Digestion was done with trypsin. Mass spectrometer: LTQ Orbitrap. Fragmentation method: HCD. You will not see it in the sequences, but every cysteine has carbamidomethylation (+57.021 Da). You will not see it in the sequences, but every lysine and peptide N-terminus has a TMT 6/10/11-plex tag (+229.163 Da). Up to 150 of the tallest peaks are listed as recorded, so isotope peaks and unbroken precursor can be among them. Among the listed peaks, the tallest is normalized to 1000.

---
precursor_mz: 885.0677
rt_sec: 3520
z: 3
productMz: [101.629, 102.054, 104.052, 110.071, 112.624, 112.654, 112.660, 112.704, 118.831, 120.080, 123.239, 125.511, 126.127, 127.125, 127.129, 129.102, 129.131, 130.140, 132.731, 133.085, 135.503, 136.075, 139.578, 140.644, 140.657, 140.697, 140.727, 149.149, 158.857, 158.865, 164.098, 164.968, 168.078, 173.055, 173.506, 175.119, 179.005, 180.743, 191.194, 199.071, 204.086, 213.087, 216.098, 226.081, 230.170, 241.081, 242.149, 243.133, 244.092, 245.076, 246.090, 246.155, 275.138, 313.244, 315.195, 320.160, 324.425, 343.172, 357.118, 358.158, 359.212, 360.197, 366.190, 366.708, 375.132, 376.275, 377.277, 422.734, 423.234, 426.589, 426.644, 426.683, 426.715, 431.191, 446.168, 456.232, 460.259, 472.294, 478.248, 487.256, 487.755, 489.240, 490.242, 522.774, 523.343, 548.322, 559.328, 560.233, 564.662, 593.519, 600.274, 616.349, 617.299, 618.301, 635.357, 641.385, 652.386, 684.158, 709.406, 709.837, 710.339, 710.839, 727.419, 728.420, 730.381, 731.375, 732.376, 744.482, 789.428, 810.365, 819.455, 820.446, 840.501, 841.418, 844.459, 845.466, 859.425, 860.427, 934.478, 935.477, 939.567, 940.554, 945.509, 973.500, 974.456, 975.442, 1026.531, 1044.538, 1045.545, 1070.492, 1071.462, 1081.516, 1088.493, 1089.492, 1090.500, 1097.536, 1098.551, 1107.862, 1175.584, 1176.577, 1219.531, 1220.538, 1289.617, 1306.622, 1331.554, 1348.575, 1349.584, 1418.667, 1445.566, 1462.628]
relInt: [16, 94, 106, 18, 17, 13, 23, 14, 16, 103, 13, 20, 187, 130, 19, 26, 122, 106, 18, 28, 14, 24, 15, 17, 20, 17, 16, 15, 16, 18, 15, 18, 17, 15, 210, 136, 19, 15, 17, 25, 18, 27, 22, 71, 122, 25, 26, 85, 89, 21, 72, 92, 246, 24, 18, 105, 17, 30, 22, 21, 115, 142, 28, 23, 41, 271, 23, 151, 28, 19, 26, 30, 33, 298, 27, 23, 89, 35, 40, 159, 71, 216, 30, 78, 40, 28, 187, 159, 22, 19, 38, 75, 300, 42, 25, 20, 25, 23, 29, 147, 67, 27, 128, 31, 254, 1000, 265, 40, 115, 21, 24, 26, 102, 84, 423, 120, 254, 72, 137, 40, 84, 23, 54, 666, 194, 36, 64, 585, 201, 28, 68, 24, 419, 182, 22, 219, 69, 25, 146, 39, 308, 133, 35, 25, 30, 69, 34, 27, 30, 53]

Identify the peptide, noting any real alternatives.
ETVGDLEAM[Oxidation]NEMNDELQENAR
Assignment confidence: strong, 90%
Competing matches: ETVGDLEAMNEM[Oxidation]NDELQENAR, very weak, 5%
These differ only in where the modification sits.

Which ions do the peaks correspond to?
immonium E 102.054
immonium M 104.052
reporter ion 126.127
reporter ion 127.125
reporter ion 127.129
reporter ion 129.131
reporter ion 130.140
GD internal 173.055
y1 175.119
NE-CO internal 216.098
NE-H2O internal 226.081
intact tag 230.170
LQ internal 242.149
LE internal 243.133
NE internal 244.092
DE internal 245.076
MN internal 246.090
y2 246.155
y3-NH3 343.172
DLE internal 358.158
b1 359.212
y3 360.197
NEM internal 375.132
b2 460.259
y4 489.240
y4 M+1 490.242
b3 559.328
y5-NH3 600.274
b4 616.349
y5 617.299
y5 M+1 618.301
y6 730.381
b5 731.375
b5 M+1 732.376
y7-H2O 841.418
b6 844.459
b6 M+1 845.466
y7 859.425
y7 M+1 860.427
a7 945.509
b7 973.500
y8 974.456
b8-H2O 1026.531
b8 1044.538
b8 M+1 1045.545
y9-H2O 1070.492
y9-NH3 1071.462
y9 1088.493
y9 M+1 1089.492
y9 M+2 1090.500
y10 1219.531
y10 M+1 1220.538
y11-NH3 1331.554
y11 1348.575
y11 M+1 1349.584
y12 1462.628

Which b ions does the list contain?
b1, b2, b3, b4, b5, b6, b7 and b8.

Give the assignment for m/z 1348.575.
m/z 1348.575 is assigned as y11, that is, the last 11 residues (EMNDELQENAR), charge 1+.